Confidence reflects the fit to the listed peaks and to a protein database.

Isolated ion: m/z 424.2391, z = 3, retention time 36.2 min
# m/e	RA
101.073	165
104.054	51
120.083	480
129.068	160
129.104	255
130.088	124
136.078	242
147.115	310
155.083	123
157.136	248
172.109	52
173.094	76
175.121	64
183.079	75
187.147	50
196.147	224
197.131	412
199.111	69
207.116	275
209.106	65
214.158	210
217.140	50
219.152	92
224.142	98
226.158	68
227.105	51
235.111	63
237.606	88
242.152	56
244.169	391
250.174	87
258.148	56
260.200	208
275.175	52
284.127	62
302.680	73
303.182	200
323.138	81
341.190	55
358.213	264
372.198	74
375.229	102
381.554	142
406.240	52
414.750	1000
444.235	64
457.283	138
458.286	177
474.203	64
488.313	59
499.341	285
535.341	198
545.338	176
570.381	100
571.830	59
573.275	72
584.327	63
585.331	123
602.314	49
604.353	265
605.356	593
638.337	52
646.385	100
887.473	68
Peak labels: 147.115 -> y1 +K, 887.473 -> y7, 444.235 -> y7(2+), 129.104 -> y1-H2O, 130.088 -> y1-NH3, 258.148 -> y2-H2O, 157.136 -> a2, 136.078 -> Y immonium
Sequences that fit:
* ALQAPTHLYEK	about even
Measured neutral mass: 1269.695 Da

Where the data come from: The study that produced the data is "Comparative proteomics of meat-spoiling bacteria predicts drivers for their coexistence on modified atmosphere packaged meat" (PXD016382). Recorded for this sample: material: bacterial cells; medium: meat simulation medium; time: exponential growth phase. Cleaved with trypsin. The instrument was Q Exactive HF-X, and the fragmentation method was HCD.